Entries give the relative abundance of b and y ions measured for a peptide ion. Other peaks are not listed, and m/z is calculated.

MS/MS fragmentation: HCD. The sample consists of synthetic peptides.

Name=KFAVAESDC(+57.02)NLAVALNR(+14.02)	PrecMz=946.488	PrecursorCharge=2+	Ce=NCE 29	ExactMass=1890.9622
m/z;Abundance;assignment
1446.701;100;y13
1246.621;77;y11
1375.663;58;y12
487.299;41;y4
1044.562;37;y9
446.276;34;b4
1159.589;31;y10
657.404;28;y6
646.356;27;b6
1616.806;27;y15
517.313;26;b5
1545.769;25;y14
347.208;18;b3
586.367;18;y5
416.262;17;y3
848.415;15;b8
1405.678;14;b13
189.135;13;y1
770.488;8;y7
882.441;8;y16²⁺
303.178;6;y2
1306.610;6;b12
276.171;5;b2
733.388;5;b7

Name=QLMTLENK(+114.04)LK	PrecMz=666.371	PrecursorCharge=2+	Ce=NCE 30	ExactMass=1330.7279
m/z;Abundance;assignment
1090.593;100;y8
959.552;94;y7
745.420;79;y5
858.504;60;y6
242.150;40;b2
616.378;34;y4
147.113;18;y1
373.190;18;b3
502.335;12;y3
260.197;10;y2
1203.677;8;y9
480.280;7;y7²⁺
545.800;7;y8²⁺
474.238;6;b4
429.756;2;y6²⁺

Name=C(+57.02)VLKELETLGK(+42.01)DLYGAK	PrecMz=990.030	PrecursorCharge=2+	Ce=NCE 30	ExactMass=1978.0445
m/z;Abundance;assignment
260.106;100;b2
893.473;59;y8
630.328;49;b5
275.171;47;y3
1107.604;45;y10
872.455;43;b7
1478.774;41;y13
743.412;38;b6
373.190;35;b3
1349.731;21;y12
1236.647;20;y11
438.235;19;y4
551.319;17;y5
147.113;15;y1
1086.586;13;b9
666.346;11;y6

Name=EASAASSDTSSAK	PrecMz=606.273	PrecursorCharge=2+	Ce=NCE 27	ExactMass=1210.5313
m/z;Abundance;assignment
782.353;100;y8
853.390;71;y9
695.321;35;y7
1011.459;31;y11
924.427;28;y10
201.087;23;b2
288.119;7;b3
506.233;7;y11²⁺
493.262;6;y5
608.289;6;y6
305.182;5;y3
430.193;5;b5

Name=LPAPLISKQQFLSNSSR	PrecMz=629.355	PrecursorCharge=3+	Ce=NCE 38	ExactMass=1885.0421
m/z;Abundance;assignment
211.144;100;b2
550.258;49;y5
1066.528;40;y9
810.410;38;y7
938.469;37;y8
663.342;34;y6
1281.655;33;y11
282.181;24;b3
697.873;14;y12²⁺
1194.623;13;y10
641.331;12;y11²⁺
802.941;12;y14²⁺
1394.739;10;y12
175.119;9;y1
463.226;9;y4
754.415;9;y13²⁺
379.234;8;b4
597.815;8;y10²⁺
349.183;6;y3
262.151;4;y2
492.318;4;b5
838.460;4;y15²⁺
605.402;2;b6
1507.823;2;y13

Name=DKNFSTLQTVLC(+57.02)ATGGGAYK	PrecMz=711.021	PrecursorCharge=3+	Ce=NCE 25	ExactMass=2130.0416
m/z;Abundance;assignment
997.477;100;y10
884.393;95;y9
724.362;54;y8
653.325;40;y7
552.278;33;y6
499.242;26;y10²⁺
1134.579;26;b10
518.259;23;b9²⁺
442.700;21;y9²⁺
1035.510;18;b9
1096.546;14;y11
806.404;12;b7
934.463;12;b8
1197.593;12;y12
495.256;11;y5
693.320;11;b6
704.350;11;b12²⁺
147.113;7;y1
505.241;7;b4
567.793;7;b10²⁺
624.335;7;b11²⁺
663.330;7;y13²⁺
944.467;5;y18²⁺
1247.663;5;b11
310.176;4;y2
467.735;4;b8²⁺
592.273;4;b5
244.129;2;b2
548.776;2;y11²⁺

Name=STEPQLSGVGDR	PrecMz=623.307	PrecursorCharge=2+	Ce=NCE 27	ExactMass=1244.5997
m/z;Abundance;assignment
464.746;100;y9²⁺
928.485;44;y9
590.289;18;y6
703.373;12;y7
503.257;9;y5
347.167;6;y3
189.087;5;b2
529.267;4;y10²⁺
1057.527;4;y10
318.130;3;b3
656.325;3;b6
831.432;3;y8
175.119;1;y1
416.220;1;y8²⁺
446.236;1;y4
543.241;1;b5
743.357;1;b7

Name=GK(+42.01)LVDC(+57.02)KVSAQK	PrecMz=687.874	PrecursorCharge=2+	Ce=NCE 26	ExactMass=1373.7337
m/z;Abundance;assignment
228.134;100;b2
341.218;75;b3
1034.530;74;y9
935.461;73;y8
1147.614;59;y10
574.311;56;y10²⁺
820.435;36;y7
147.113;31;y1
433.241;26;y4
942.508;21;b8
440.287;17;b4
1228.635;15;b11
532.309;14;y5
555.314;13;b5
517.769;12;y9²⁺
1100.577;12;b10
346.208;11;y3
1029.540;10;b9
275.171;9;y2
659.363;5;y11²⁺
660.404;5;y6

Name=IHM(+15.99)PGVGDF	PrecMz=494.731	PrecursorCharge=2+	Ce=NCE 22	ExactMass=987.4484
m/z;Abundance;assignment
166.086;100;y1
823.377;84;b8
651.328;57;b6
412.192;41;b8²⁺
398.186;33;b3
708.350;27;b7
281.113;24;y2
338.135;21;y3
591.277;15;y6
251.150;10;b2
552.260;8;b5
326.168;7;b6²⁺
738.313;4;y7
354.679;3;b7²⁺
437.203;3;y4
875.372;3;y8